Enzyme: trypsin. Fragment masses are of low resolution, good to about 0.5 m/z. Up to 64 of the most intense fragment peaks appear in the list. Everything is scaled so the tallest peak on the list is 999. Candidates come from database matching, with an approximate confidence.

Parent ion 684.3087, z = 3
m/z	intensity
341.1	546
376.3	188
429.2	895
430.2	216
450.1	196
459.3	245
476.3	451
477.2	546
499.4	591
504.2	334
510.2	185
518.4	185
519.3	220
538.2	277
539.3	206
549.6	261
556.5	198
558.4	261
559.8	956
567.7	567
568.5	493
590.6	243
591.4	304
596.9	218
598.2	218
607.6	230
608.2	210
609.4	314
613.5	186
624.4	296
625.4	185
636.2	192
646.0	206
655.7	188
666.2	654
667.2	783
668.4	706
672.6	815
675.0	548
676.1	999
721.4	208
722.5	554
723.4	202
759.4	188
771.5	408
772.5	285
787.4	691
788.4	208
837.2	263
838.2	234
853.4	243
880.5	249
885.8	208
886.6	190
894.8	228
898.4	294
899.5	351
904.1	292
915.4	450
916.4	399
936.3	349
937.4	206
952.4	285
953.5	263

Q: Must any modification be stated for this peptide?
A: Yes. On the peptide: oxidation on M14.

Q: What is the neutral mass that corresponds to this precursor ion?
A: Evaluating 3 × (m/z − 1.00728) gives 2049.904 Da.

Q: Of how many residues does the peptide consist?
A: Residue count: 18.

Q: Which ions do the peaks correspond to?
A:
| m/z | ion |
|---|---|
| 376.3 | y3 |
| 477.2 | y4 |
| 519.3 | b10++ |
| 558.4 | y9++ |
| 624.4 | y5 |
| 787.4 | y6 |
| 788.4 | y6 isotope |
| 886.6 | b16-H2O++ |
| 898.4 | y7-NH3 |
| 904.1 | y16++ |
| 915.4 | y7 |
| 936.3 | b9 |
| 937.4 | b9 isotope |

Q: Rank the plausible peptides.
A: LMDEYAGGVTVQYM[Oxidation]TNDK (confidence 95%)